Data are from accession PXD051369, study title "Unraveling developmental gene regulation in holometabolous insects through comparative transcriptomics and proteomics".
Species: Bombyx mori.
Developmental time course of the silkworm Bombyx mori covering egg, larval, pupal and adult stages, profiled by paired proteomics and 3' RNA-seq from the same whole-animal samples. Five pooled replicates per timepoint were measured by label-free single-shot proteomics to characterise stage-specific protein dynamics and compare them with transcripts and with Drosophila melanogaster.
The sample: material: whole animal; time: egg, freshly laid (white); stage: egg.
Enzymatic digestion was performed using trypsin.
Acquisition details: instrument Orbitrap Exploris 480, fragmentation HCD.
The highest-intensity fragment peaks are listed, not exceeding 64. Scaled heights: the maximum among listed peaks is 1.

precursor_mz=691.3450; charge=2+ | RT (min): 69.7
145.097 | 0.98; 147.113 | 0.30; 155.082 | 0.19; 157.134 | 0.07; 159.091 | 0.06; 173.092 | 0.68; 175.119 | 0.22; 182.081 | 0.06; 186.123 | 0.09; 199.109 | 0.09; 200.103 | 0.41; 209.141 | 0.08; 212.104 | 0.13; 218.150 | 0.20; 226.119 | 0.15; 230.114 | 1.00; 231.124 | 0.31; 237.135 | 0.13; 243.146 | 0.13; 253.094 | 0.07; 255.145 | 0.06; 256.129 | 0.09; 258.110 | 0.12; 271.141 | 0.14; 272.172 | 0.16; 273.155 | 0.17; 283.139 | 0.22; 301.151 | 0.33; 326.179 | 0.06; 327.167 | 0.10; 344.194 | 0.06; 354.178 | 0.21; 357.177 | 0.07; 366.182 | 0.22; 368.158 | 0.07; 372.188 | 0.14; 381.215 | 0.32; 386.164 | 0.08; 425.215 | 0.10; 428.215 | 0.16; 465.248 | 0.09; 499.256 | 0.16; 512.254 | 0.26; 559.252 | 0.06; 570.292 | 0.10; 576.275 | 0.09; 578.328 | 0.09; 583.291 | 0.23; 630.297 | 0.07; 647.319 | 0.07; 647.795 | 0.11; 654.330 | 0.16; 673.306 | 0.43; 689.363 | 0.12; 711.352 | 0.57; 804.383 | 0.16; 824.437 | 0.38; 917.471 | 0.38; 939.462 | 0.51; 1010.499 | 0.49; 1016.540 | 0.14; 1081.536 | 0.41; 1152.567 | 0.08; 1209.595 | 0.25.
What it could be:
#1 TAGAAADLGAAMYAK (99%)
PTMs: none; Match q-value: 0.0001; Observed mass: 1380.675 Da; Order not shown by the fragments: T1-A2
Identified fragments: {"y1": 147.113, "y2": 218.150, "y3": 381.215, "y4": 512.254, "y5": 583.291, "y6": 654.330, "y7": 711.352, "y8": 824.437, "y9": 939.462, "y10": 1010.499, "y11": 1081.536, "y12": 1152.567, "y13": 1209.595, "b2": 173.092, "b3": 230.114, "b4": 301.151, "b5": 372.188, "b2-18": 155.082, "b3-18": 212.104, "b4-18": 283.139, "b5-18": 354.178, "b6-18": 425.215, "a2": 145.097, "a4": 273.155, "a5": 344.194, "int AGA": 200.103, "int AAD": 258.110, "int AGAA": 271.141, "int ADLG": 357.177}